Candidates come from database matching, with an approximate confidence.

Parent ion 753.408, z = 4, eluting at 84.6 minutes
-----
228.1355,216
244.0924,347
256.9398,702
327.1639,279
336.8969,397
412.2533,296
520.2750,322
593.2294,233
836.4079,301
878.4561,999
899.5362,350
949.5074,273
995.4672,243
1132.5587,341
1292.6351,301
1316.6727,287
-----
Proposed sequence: IGLQIVQFINEPSAALLAHAEQFPFEK
Estimated probability: 0.90
Could also be: n/a
Mods: none
Share of listed intensity explained: 63%
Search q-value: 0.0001
Source protein: Ribosome-associated complex subunit SSZ1 (SSZ1, P38788)
Residues: 164-190
Organism: Saccharomyces cerevisiae
Residues whose order the peaks leave open: I1-Q4, I5-F8, I9-E11, P12-L16, L17-A18, A20-F23, P24-K27
Ion assignments: y4 (520.2750), y8 (995.4672), y9 (1132.5587), y11 (1316.6727), y16 2+ (878.4561), b4 (412.2533), b8 (899.5362), int. VQ (228.1355), int. NE (244.0924), int. PSAA (327.1639)

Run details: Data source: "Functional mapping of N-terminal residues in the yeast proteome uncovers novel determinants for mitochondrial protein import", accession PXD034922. Organism of origin: Saccharomyces cerevisiae. Conditions of this sample: strain: BY4741; material: cells; genotype: NAT3-protein A tagged; treatment: bait Nat3p (NatB); extract: IgG affinity purification of translating ribosomes (sel-TRAP). The digestion used trypsin. Spectra were recorded on Q Exactive using HCD fragmentation.